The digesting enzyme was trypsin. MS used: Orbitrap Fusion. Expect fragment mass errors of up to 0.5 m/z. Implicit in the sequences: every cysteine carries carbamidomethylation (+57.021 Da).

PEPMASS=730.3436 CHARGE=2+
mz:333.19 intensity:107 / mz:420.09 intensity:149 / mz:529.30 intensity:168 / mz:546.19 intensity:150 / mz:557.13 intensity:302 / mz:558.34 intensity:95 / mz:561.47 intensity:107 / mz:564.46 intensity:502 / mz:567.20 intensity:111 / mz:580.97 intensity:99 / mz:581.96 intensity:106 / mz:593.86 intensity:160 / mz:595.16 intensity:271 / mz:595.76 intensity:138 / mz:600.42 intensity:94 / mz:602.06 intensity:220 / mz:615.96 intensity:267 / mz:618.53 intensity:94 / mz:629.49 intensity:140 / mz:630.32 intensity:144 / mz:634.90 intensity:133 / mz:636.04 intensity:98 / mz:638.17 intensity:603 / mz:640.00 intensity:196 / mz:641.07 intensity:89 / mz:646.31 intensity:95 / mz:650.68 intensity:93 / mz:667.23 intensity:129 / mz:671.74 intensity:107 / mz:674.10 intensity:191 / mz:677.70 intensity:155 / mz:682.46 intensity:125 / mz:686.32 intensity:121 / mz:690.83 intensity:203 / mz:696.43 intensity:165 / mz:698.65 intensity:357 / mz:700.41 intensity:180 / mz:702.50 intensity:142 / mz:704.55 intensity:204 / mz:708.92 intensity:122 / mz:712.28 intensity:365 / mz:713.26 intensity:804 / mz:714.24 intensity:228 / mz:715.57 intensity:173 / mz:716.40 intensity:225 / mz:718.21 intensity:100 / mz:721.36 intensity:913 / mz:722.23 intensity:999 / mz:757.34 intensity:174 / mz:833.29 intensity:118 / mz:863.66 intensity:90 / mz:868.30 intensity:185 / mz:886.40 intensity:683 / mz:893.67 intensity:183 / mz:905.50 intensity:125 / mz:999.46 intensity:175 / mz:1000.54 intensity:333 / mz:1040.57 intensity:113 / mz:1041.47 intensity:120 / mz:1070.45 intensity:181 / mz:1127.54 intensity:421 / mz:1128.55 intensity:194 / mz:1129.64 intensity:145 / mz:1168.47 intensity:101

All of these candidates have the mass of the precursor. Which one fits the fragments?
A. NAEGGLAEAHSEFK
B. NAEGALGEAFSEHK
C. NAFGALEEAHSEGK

Candidate C.

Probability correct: 0.99
Peak annotations: y4 420.09, y5 557.13, y7 757.34, y8 886.40, y9 999.46, y10 1070.45, y11 1127.54, y12++ 638.17, b10 1040.57, b7-NH3 686.32, y3 or b3 333.19, y11++ or b11++ 564.46, prec-H2O++ 721.36, prec-NH3++ 722.23, y11 isotope 1128.55